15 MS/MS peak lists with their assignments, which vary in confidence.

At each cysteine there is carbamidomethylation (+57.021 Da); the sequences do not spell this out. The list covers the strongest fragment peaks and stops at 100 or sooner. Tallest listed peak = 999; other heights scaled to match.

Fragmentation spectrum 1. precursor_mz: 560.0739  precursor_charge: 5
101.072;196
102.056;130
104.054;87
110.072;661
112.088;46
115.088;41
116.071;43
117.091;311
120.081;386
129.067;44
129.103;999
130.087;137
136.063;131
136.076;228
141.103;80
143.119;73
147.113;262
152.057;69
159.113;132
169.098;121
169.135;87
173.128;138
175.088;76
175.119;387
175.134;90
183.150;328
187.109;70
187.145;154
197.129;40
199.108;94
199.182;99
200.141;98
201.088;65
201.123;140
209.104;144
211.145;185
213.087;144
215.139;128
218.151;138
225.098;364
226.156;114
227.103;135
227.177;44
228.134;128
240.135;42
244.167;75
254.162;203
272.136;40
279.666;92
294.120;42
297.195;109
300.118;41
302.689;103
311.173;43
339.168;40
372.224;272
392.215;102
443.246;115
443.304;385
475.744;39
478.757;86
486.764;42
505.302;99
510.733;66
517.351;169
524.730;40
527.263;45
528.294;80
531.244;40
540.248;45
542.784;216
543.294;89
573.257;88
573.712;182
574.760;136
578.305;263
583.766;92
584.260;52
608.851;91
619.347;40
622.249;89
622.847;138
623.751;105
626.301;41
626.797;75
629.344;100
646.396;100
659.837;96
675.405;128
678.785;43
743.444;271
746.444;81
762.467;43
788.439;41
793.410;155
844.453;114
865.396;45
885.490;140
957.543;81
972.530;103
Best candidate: SHS(+79.97)EDQPREPIQGGLLSPDMVPAKK
Estimated confidence: 75%
Could also be: S(+79.97)HSEDQPREPIQGGLLSPDMVPAKK (10%)
These differ only in where the modification sits.
Peak assignments, taking the likeliest candidate:
129.10  y1-H2O
110.07  immonium H
443.30  y4
225.10  b2
147.11  y1
101.07  immonium Q
573.71  b9 2+
885.49  y8
130.09  y1-NH3
102.06  immonium E
228.13  internal-GGL
443.25  y8 2+
297.20  internal-PAK
972.53  y9
543.29  y10 2+
622.25  b10 2+
573.26  b10-H3PO4 2+
104.05  immonium M
112.09  immonium R-NH3
540.25  internal-PDMVP
678.79  b11 2+
294.12  b3-H3PO4
486.76  y9 2+
300.12  internal-SPD
788.44  y7
619.35  y12-H2O 2+
524.73  b9-H3PO4 2+

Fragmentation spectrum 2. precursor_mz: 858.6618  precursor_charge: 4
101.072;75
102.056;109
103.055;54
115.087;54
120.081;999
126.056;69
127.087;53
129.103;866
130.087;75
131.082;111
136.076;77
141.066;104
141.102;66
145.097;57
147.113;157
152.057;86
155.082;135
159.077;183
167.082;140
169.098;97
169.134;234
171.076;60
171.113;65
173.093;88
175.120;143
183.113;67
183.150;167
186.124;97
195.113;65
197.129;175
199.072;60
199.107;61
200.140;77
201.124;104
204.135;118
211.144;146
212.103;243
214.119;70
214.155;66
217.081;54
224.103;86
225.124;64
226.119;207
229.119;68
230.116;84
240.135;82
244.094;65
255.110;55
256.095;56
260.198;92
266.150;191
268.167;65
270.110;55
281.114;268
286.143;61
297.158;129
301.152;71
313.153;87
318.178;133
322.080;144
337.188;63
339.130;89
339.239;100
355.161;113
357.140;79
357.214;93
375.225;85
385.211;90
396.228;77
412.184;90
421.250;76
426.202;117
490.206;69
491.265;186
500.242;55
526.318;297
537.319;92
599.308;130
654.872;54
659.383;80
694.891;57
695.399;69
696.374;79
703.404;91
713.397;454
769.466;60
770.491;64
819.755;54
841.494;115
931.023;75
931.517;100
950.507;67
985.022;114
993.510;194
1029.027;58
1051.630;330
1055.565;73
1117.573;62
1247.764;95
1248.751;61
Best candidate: ASATDS(+79.97)ANESESAAAKPQEASTPVPIKPQAVNGK
Estimated confidence: 25%
Could also be: ASATDSANES(+79.97)ESAAAKPQEASTPVPIKPQAVNGK (25%); ASATDSANESES(+79.97)AAAKPQEASTPVPIKPQAVNGK (20%); ASATDSANESESAAAKPQEAST(+79.97)PVPIKPQAVNGK (5%); another sequence or form (25%)
These differ only in where the modification sits.
Peak assignments, taking the likeliest candidate:
129.10  y1-H2O
713.40  y7
1051.63  y10
526.32  y10 2+
212.10  b3-H2O
159.08  b2
147.11  y1
318.18  y3
297.16  internal-PQA
204.14  y2
426.20  internal-PQEA
841.49  y8
355.16  internal-PQE
131.08  a2
102.06  immonium E
141.07  b2-H2O
339.24  internal-PIK
931.52  y18 2+ 13C
186.12  y2-H2O
385.21  internal-STPV
313.15  b4-H2O
230.12  b3
696.37  y7-NH3
396.23  internal-PQAV
421.25  y8 2+
101.07  immonium Q
130.09  y1-NH3
931.02  y18 2+
301.15  y3-NH3
214.12  internal-AAA
286.14  internal-STP

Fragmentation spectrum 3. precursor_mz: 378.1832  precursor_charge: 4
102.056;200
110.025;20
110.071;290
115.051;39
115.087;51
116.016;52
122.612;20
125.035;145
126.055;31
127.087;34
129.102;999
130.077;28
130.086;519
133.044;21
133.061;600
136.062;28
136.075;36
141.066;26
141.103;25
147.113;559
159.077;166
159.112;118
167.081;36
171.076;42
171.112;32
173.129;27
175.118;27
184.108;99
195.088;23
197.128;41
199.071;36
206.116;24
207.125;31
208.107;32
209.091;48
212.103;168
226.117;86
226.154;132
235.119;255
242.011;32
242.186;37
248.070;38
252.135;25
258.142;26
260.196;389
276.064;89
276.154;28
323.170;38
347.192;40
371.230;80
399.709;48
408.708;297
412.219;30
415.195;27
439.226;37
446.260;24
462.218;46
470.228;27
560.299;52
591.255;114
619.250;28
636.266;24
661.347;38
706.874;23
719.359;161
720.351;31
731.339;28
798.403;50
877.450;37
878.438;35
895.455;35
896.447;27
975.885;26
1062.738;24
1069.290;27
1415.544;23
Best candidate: DCPNKPHTNGEIK
Estimated confidence: 99%
Could also be: none in contention
Peak assignments:
129.10  y1-H2O
147.11  y1
130.09  y1-NH3
260.20  y2
110.07  immonium H
102.06  immonium E
276.06  b2
371.23  y3-H2O
560.30  y5
798.40  y7
399.71  y7 2+
248.07  a2
661.35  y6
242.19  y2-H2O
439.23  y8-H2O 2+
877.45  y8-H2O
878.44  y8-NH3
895.46  y8
412.22  y11 3+
446.26  y4
636.27  internal-PHTNGE
133.04  immonium C(cam)

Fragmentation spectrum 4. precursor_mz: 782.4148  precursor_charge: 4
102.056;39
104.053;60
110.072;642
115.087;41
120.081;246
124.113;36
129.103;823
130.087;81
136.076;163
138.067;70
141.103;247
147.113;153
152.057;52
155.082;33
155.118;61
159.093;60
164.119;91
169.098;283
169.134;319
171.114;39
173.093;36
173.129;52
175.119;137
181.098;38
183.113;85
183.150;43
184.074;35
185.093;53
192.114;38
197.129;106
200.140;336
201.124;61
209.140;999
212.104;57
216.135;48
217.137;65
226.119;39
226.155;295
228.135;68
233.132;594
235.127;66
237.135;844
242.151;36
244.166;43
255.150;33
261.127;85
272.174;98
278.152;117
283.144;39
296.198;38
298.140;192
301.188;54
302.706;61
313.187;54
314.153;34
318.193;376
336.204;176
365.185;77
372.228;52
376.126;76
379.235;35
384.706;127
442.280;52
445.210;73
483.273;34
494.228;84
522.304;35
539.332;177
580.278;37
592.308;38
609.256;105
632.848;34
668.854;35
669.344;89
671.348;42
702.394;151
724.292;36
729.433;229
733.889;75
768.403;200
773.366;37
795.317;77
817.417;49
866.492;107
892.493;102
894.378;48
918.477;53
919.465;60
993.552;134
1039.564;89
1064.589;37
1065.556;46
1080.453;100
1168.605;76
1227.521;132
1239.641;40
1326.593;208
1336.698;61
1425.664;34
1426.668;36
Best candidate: DAKPPT(+79.97)PTAPNPKPVVTVTAAPKPPNPSTR
Estimated confidence: 40%
Could also be: DAKPPTPT(+79.97)APNPKPVVTVTAAPKPPNPSTR (15%); another sequence or form (45%)
These differ only in where the modification sits.
Peak assignments, taking the likeliest candidate:
768.40  y7
298.14  b3-NH3
175.12  y1
993.55  y9
384.71  y7 2+
866.49  y17 2+
671.35  y6
592.31  b6-H3PO4
1064.59  y10

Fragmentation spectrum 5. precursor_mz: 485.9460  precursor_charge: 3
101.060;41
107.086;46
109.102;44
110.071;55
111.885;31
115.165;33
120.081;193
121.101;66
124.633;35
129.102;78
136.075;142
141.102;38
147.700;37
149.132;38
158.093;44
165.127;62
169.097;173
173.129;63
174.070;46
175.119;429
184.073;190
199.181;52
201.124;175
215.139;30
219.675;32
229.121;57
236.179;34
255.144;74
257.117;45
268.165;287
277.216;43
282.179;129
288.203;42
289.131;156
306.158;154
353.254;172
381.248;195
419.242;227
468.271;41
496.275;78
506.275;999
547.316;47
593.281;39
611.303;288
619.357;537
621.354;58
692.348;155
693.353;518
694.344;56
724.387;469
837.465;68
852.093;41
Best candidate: IPAVIDDILSLMR
Estimated confidence: 99%
Could also be: none in contention
Peak assignments:
506.28  y4
619.36  y5
724.39  b7
175.12  y1
611.30  internal-PAVIDD
268.17  internal-PAV
419.24  y3
381.25  b4
201.12  internal-LS
169.10  internal-PA
353.25  a4
289.13  y2-NH3
306.16  y2
282.18  b3
496.28  internal-PAVID
837.47  b8
173.13  internal-LS-CO
158.09  y1-NH3
141.10  internal-PA-CO

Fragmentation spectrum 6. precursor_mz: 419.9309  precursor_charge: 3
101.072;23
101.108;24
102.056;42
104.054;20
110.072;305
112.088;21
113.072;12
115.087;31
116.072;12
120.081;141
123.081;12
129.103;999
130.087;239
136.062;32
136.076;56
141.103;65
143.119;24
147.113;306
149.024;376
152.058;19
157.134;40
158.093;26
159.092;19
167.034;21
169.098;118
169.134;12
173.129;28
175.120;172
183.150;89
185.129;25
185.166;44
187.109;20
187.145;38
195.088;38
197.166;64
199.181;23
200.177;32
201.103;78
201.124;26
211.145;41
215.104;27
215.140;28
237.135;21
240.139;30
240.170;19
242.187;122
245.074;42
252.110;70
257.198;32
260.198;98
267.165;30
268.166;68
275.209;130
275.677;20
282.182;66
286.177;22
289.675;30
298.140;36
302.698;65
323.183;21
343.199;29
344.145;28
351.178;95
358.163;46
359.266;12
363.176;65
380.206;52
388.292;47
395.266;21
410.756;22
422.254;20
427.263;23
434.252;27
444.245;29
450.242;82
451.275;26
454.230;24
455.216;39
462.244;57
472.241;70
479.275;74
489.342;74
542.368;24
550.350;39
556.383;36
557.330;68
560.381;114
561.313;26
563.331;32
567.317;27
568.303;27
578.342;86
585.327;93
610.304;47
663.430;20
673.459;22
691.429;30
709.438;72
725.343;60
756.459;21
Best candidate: KVDELLATLKK
Estimated confidence: 99%
Could also be: none in contention
Peak assignments:
129.10  y1-H2O
147.11  y1
130.09  y1-NH3
275.21  y2
560.38  y5
585.33  b5
489.34  y4
472.24  b4
268.17  internal-LAT-H2O
557.33  a5
388.29  y3
358.16  internal-DEL
102.06  immonium E
211.15  b2-NH3
455.22  b4-NH3
257.20  y2-H2O
200.18  a2
343.20  b3
444.25  a4
344.15  internal-VDE
567.32  b5-H2O
568.30  b5-NH3
101.11  a1
454.23  b4-H2O
542.37  y5-H2O
286.18  internal-LAT
673.46  y6

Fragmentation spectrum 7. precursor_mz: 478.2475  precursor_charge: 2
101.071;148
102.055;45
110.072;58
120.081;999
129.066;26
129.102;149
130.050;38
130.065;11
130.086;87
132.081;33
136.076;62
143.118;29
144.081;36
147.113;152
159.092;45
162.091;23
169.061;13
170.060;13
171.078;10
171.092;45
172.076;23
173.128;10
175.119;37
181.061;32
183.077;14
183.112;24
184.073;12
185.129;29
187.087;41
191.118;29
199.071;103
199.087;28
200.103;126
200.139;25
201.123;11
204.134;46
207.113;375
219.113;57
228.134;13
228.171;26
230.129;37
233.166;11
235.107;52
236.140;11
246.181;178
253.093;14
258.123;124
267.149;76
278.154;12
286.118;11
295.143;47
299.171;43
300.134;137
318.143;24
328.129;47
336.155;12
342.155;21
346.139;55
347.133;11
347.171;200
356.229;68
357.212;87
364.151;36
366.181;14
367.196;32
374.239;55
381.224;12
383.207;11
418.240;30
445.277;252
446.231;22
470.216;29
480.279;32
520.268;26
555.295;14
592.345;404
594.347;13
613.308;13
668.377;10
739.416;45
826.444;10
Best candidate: (+42.01)-SSFFAQVK
Estimated confidence: 99%
Could also be: none in contention
Peak assignments:
120.08  immonium F
592.35  y5
207.11  internal-SF-CO
445.28  y4
347.17  internal-FAQ
246.18  y2
147.11  y1
129.10  y1-H2O
101.07  immonium Q
200.10  internal-AQ
199.07  b2-H2O
357.21  y3-NH3
130.09  y1-NH3
267.15  internal-FF-CO
356.23  y3-H2O
219.11  internal-FA
346.14  b3-H2O
374.24  y3
235.11  internal-SF
295.14  internal-FF
102.06  a1
739.42  y6
299.17  internal-AQV
130.05  b1
364.15  b3
191.12  internal-FA-CO
228.17  y2-H2O
200.14  internal-QV-CO
366.18  internal-FFA
228.13  internal-QV
336.16  a3
826.44  y7

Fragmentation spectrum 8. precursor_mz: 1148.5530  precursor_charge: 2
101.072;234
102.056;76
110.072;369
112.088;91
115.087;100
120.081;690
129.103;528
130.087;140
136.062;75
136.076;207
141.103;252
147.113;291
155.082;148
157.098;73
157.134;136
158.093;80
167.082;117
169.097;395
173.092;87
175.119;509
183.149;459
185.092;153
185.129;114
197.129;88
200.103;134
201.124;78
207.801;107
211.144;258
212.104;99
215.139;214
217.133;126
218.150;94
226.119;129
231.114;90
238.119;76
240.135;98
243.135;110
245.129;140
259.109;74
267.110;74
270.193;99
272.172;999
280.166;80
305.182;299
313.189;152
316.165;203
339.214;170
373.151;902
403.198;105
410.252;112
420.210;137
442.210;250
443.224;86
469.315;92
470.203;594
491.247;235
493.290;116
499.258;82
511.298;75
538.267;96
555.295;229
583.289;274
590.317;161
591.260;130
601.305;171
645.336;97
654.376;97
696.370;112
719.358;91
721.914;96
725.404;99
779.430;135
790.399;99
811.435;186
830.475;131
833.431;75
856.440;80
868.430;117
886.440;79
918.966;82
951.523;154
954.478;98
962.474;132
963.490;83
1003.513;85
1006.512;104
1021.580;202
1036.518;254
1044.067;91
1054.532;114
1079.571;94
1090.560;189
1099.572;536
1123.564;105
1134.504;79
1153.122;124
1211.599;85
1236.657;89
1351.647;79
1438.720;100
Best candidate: RLS(+79.97)ATPITEVADTAAEVADSAK
Estimated confidence: 75%
Could also be: RLSAT(+79.97)PITEVADTAAEVADSAK (20%)
These differ only in where the modification sits.
Peak assignments, taking the likeliest candidate:
1099.57  parent-H3PO4 2+
129.10  y1-H2O
305.18  y3
147.11  y1
491.25  y5
601.31  b11-H2O 2+
339.21  b3-H3PO4
590.32  y6
951.52  b9-H3PO4
130.09  y1-NH3
420.21  y4
962.47  y10
591.26  b5-H2O
410.25  b4-H3PO4
790.40  y8
270.19  b2
218.15  y2
112.09  immonium R-NH3
719.36  y7
1236.66  b12-H3PO4
886.44  y18-NH3 2+
201.12  y2-NH3
102.06  immonium E
511.30  b5-H3PO4

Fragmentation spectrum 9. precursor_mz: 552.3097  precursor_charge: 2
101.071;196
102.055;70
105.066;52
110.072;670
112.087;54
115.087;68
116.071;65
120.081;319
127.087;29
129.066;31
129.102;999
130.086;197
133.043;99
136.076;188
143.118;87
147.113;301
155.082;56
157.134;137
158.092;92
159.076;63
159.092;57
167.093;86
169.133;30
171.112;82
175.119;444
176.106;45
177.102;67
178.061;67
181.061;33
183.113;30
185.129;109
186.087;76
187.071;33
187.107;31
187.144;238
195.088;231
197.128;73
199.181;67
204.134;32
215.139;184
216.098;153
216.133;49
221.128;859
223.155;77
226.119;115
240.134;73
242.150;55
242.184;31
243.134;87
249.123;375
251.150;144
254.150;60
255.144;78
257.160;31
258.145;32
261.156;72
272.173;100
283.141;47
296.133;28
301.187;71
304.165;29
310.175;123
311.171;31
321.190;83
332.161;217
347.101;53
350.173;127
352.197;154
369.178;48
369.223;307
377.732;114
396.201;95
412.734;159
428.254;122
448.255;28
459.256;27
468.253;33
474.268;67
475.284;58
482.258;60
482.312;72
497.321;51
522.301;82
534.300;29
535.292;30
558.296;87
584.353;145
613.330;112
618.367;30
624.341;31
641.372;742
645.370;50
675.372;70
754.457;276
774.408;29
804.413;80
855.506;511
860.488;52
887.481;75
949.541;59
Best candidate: TFTLGSKPPR
Estimated confidence: 90%
Could also be: none in contention
Peak assignments:
221.13  a2
641.37  y6
855.51  y8
175.12  y1
249.12  b2
120.08  immonium F
369.22  y3
754.46  y7
332.16  b3-H2O
352.20  y3-NH3
584.35  y5
350.17  b3
428.25  y8 2+
377.73  y7 2+
272.17  y2
158.09  y1-NH3
321.19  y6 2+
255.14  y2-NH3
240.13  internal-LGS-H2O
112.09  immonium R-NH3
497.32  y4
258.15  internal-LGS
624.34  y6-NH3

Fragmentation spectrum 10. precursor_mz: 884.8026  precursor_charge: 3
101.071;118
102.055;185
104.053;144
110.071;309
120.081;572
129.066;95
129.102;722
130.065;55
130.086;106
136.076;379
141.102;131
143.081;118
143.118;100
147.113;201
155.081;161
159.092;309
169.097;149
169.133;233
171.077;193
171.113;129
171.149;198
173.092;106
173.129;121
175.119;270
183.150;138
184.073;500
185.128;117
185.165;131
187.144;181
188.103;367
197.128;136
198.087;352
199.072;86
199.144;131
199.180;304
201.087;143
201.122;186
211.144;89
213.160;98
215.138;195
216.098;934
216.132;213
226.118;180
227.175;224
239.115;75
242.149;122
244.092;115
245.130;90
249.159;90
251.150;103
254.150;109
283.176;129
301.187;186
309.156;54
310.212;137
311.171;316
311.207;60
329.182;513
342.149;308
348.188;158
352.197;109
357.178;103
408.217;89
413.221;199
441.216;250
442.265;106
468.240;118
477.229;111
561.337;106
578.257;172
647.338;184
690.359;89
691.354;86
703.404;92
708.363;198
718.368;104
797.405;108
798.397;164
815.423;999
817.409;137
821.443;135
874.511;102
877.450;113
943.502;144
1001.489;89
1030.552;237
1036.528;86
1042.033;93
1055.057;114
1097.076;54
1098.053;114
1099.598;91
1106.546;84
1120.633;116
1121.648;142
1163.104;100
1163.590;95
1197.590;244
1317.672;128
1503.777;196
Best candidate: NTLIQDLTHIWSSISKPAGLENSK
Estimated confidence: 99%
Could also be: none in contention
Peak assignments:
815.42  y8
216.10  b2
129.10  y1-H2O
329.18  b3
188.10  a2
198.09  b2-H2O
311.17  b3-H2O
110.07  immonium H
159.09  immonium W
1030.55  y10
216.13  y2-H2O
147.11  y1
1503.78  y14
301.19  a3
102.06  immonium E
647.34  y6
226.12  internal-PAG
798.40  y8-NH3
348.19  y3
943.50  y9
1317.67  b11-H2O
242.15  internal-AGL
101.07  immonium Q
877.45  y16 2+
477.23  y4
352.20  internal-LTH
797.41  y8-H2O
442.27  b4
130.09  y1-NH3
718.37  y7
357.18  internal-IQD
1042.03  y19 2+
408.22  y8 2+
1036.53  b9
199.07  b2-NH3
239.12  y4 2+
1097.08  y20-H2O 2+

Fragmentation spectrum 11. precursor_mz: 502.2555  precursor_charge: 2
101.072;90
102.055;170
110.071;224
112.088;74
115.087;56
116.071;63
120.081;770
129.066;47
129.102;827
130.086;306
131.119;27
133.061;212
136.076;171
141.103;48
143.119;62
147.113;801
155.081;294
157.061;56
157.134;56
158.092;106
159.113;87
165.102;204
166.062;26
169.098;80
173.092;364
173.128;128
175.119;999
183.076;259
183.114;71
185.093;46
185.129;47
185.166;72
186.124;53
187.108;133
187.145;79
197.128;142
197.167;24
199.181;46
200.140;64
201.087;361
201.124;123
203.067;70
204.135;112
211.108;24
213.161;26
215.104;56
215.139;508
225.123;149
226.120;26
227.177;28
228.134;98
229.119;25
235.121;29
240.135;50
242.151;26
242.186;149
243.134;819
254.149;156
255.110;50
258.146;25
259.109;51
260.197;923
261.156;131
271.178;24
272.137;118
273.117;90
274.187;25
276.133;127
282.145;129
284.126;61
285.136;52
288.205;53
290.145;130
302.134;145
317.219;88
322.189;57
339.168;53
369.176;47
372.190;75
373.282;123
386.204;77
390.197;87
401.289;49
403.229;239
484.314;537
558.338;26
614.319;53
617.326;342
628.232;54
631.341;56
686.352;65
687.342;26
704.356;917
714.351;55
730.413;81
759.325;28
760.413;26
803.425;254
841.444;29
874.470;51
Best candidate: EAVSDVLDR
Estimated confidence: 99%
Could also be: none in contention
Peak assignments:
175.12  y1
704.36  y6
173.09  a2
201.09  b2
617.33  y5
183.08  b2-H2O
803.43  y7
403.23  y3
102.06  a1
302.13  internal-VSD
290.15  y2
282.15  b3-H2O
272.14  y2-H2O
158.09  y1-NH3
273.12  y2-NH3
386.20  y3-NH3
112.09  immonium R-NH3
686.35  y6-H2O
284.13  internal-VSD-H2O
874.47  y8
240.14  internal-AVS-H2O
369.18  b4-H2O
258.15  internal-AVS

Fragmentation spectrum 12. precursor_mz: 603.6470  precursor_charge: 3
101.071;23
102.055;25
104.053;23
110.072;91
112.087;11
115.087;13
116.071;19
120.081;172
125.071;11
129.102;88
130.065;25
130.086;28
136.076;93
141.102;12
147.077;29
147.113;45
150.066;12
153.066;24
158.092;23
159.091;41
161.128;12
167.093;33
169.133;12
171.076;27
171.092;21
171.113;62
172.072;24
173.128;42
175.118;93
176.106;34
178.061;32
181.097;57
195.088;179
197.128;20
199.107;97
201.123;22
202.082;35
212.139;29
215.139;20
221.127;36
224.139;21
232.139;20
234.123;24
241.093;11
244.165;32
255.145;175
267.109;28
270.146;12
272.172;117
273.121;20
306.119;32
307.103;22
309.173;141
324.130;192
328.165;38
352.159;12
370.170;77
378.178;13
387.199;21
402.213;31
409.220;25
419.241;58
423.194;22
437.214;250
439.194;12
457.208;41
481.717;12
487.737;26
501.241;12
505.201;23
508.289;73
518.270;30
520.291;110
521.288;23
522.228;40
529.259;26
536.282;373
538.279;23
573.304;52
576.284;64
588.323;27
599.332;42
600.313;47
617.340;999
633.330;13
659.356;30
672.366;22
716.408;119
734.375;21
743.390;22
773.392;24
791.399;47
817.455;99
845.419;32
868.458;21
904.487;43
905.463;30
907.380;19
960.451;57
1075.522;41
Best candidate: GHELVPTGNSTVPTFPR
Estimated confidence: 99%
Could also be: none in contention
Peak assignments:
617.34  y5
536.28  b5
437.21  b4
324.13  b3
195.09  b2
255.15  y2-NH3
120.08  immonium F
309.17  y5 2+
716.41  y6
272.17  y2
520.29  y4
817.46  y7
199.11  internal-PT
175.12  y1
110.07  immonium H
370.17  internal-PTGN
508.29  a5
171.11  internal-PT-CO
419.24  y3
181.10  internal-PT-H2O
791.40  b8
600.31  y5-NH3
904.49  y8
173.13  internal-TV-CO
599.33  y5-H2O
1075.52  b11-H2O
202.08  internal-NS
167.09  a2
306.12  b3-H2O
402.21  y3-NH3
518.27  b5-H2O
267.11  internal-HE
487.74  b10-H2O 2+
102.06  immonium E
409.22  a4
172.07  internal-GN
773.39  b8-H2O
158.09  y1-NH3
538.28  y10 2+
201.12  internal-TV
734.38  b7
387.20  b8-H2O 2+
273.12  internal-TGN
197.13  internal-VP
633.33  b6
169.13  internal-VP-CO
112.09  immonium R-NH3

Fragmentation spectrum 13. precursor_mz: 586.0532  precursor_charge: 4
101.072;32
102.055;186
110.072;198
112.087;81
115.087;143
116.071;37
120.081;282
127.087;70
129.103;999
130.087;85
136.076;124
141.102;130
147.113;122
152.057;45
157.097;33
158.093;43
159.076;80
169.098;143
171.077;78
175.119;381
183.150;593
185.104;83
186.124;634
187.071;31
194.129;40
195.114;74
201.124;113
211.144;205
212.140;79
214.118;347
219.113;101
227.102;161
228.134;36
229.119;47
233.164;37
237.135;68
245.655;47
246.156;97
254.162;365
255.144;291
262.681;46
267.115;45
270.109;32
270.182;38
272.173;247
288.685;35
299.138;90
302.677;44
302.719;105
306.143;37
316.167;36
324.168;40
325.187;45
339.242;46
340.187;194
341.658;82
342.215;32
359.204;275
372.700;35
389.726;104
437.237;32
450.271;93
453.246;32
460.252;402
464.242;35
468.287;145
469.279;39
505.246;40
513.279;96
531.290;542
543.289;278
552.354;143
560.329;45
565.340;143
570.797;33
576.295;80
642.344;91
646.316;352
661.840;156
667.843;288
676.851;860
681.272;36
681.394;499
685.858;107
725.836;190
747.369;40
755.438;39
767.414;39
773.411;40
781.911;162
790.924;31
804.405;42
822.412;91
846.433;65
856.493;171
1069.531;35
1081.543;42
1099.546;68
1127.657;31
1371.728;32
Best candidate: NVKPIEPIPRPSS(+79.97)VTDATSPR
Estimated confidence: 50%
Could also be: NVKPIEPIPRPS(+79.97)SVTDATSPR (45%)
These differ only in where the modification sits.
Peak assignments, taking the likeliest candidate:
676.85  y13-H3PO4 2+
186.12  a2
183.15  internal-PI-CO
531.29  y5
681.39  b6
460.25  y4
175.12  y1
254.16  y2-H2O
646.32  y6
214.12  b2
255.14  y2-NH3
359.20  y3
272.17  y2
211.14  internal-PI
340.19  internal-PIE
725.84  y13 2+
102.06  immonium E
781.91  y15-H3PO4 2+
227.10  internal-EP
552.35  b5
201.12  internal-VT
389.73  b7 2+
513.28  y5-H2O
112.09  immonium R-NH3
159.08  internal-DA-CO
1099.55  y11-H3PO4
846.43  y8
339.24  internal-KPI
325.19  b3-NH3
158.09  y1-NH3
747.37  y7
437.24  internal-PIEP
342.22  b3
1127.66  b10-NH3
187.07  internal-DA

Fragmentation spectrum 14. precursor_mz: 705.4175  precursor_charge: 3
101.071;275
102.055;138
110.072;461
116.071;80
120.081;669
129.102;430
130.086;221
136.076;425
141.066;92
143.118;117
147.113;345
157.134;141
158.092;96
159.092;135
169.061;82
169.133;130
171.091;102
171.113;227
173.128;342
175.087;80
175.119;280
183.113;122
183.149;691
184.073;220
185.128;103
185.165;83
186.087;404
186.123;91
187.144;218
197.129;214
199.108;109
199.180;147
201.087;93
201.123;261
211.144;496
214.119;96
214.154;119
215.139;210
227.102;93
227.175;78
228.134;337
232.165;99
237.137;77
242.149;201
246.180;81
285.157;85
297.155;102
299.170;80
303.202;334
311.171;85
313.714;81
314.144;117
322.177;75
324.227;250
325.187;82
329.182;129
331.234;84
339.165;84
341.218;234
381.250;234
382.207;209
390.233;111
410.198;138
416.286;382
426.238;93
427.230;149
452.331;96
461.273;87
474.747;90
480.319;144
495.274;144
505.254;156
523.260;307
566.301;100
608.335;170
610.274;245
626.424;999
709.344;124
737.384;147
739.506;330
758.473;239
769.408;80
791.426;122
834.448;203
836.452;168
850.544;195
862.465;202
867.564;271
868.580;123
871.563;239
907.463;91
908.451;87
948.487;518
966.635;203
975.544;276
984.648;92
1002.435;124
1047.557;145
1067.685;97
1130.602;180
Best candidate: ANVTHPTLNVTVQLPILGVK
Estimated confidence: 99%
Could also be: none in contention
Peak assignments:
626.42  y6
948.49  b9
110.07  immonium H
129.10  y1-H2O
186.09  b2
416.29  y4
147.11  y1
303.20  y3
739.51  y7
523.26  b5
101.07  immonium Q
867.56  y8
324.23  internal-LPI
341.22  internal-VQL
381.25  internal-PILG
130.09  y1-NH3
966.64  y9
834.45  b8
850.54  y8-NH3
1130.60  b11-H2O
505.25  b5-H2O
1047.56  b10
480.32  internal-PILGV
329.18  internal-TLN
566.30  b11-NH3 2+
1067.69  y10
158.09  a2
474.75  b9 2+
311.17  internal-TLN-H2O
285.16  b3
169.06  b2-NH3
246.18  y2
313.71  y6 2+

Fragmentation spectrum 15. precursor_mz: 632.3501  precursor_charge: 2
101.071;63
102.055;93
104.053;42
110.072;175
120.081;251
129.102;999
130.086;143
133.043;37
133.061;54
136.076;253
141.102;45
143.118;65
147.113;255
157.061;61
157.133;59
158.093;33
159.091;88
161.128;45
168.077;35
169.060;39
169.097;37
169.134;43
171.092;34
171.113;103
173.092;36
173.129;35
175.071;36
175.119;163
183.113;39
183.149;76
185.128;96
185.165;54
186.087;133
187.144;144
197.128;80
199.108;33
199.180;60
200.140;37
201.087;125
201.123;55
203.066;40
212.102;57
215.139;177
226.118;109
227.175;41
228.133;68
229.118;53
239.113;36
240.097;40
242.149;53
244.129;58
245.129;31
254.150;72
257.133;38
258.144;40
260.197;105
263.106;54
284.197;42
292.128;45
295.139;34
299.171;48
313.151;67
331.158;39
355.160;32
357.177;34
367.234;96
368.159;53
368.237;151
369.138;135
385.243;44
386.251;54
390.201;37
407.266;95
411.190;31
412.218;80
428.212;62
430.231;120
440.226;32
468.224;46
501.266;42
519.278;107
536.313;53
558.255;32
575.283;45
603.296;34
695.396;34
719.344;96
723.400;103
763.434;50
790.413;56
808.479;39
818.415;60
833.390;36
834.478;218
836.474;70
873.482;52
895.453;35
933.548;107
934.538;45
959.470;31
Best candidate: SDKVANLEFLK
Estimated confidence: 99%
Could also be: none in contention
Peak assignments:
129.10  y1-H2O
147.11  y1
120.08  immonium F
834.48  y7
130.09  y1-NH3
430.23  b4
933.55  y8
519.28  y4-NH3
260.20  y2
407.27  y3
102.06  immonium E
412.22  b4-H2O
313.15  b3-H2O
428.21  internal-ANLE
536.31  y4
763.43  y6
299.17  internal-ANL
501.27  b5
203.07  b2
331.16  b3
390.20  internal-LEF
175.07  a2
357.18  internal-NLE

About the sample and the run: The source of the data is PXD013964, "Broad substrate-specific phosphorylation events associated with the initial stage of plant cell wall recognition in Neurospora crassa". The specimen is from Neurospora crassa. enzyme=trypsin. Spectra were acquired on Q Exactive.